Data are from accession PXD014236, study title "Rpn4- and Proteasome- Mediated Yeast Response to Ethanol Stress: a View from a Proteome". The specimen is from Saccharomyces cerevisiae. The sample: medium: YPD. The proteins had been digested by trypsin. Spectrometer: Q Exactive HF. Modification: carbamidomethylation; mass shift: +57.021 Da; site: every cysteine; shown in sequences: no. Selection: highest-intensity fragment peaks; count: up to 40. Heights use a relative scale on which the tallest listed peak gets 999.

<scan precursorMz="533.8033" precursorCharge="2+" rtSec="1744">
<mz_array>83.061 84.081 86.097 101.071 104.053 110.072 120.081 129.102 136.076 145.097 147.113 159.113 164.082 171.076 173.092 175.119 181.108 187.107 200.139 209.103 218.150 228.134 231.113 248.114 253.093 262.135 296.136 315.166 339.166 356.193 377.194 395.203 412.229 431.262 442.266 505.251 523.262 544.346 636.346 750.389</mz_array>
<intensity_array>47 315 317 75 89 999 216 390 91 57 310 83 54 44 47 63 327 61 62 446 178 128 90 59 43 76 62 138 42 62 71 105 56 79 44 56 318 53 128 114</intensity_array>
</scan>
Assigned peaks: Imm-H = 110.072 | b2 = 209.103 | y1-18 = 129.102 | a2 = 181.108 | b5 = 523.262 | Imm-L/I = 86.097 | Imm-K-17 = 84.081 | y1 = 147.113 | y2 = 218.150 | internal SVQ = 315.166 | internal VQ = 228.134 | b6 = 636.346 | b7 = 750.389 | b4 = 395.203 | internal SV-28 = 159.113 | y4 = 431.262 | b5^2 = 262.135 | Imm-Q = 101.071 | b4-18 = 377.194 | internal QIN = 356.193 | y2-18 = 200.139 | b3 = 296.136 | internal SV = 187.107 | b5-18 = 505.251 | y5 = 544.346
Proposed peptide: HASVQINVAK
How sure: confident
PTMs: none
Molecular formula: C46H79N15O14
Monoisotopic mass: 1065.5931 Da
Precursor error: -1.0 ppm
Explained intensity: 83%
Bonds covered: 8 of 9
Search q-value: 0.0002
Measured neutral mass: 1065.592 Da
Cleavage: one end was not made by the enzyme